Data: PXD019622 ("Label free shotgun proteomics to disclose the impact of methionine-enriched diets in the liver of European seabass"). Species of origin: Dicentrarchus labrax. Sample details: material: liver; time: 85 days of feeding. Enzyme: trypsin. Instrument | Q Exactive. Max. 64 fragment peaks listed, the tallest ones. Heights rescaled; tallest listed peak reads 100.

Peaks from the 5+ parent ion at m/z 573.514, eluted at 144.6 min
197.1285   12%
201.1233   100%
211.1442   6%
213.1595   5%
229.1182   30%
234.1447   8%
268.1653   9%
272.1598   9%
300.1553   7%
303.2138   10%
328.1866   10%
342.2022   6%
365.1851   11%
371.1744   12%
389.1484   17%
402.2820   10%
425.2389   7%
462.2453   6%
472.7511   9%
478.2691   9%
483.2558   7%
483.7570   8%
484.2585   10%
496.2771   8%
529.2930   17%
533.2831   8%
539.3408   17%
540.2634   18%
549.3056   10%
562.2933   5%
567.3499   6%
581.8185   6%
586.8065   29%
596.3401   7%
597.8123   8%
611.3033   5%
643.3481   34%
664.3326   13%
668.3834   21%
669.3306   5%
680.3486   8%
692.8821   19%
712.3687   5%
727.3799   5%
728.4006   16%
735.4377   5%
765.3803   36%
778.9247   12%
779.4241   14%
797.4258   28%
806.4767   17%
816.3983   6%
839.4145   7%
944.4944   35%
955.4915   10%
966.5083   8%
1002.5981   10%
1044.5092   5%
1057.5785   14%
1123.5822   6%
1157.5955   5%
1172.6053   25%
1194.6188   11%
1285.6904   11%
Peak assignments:
201.1233 a2+
211.1442 int(PI)
213.1595 int(VI)
229.1182 b2+
272.1598 int(TAV)
303.2138 y2+
328.1866 int(VID)
342.2022 int(IDL)
371.1744 int(IC(cam)P)
389.1484 b3+
402.2820 y3+
472.7511 y7++
484.2585 int(IC(cam)PI)
529.2930 y8++
539.3408 y4+
562.2933 b10++
567.3499 int(PILKD)
586.8065 y9++
597.8123 b11++
643.3481 y10++
668.3834 y5+
692.8821 y11++
712.3687 b6+
728.4006 y12++
778.9247 y13++
779.4241 y13++ isotope
797.4258 y6+
944.4944 y7+
955.4915 b8+
1057.5785 y8+
1123.5822 b10+
1172.6053 y9+
1194.6188 b11+
1285.6904 y10+
Peptide call: DIC(cam)PILKDPAALTAVIDLFEEHVRK, 0.99
Elemental formula: C129H211N33O38S | Explained intensity: 68% | Organism: Dicentrarchus labrax | Observed mass: 2862.534 Da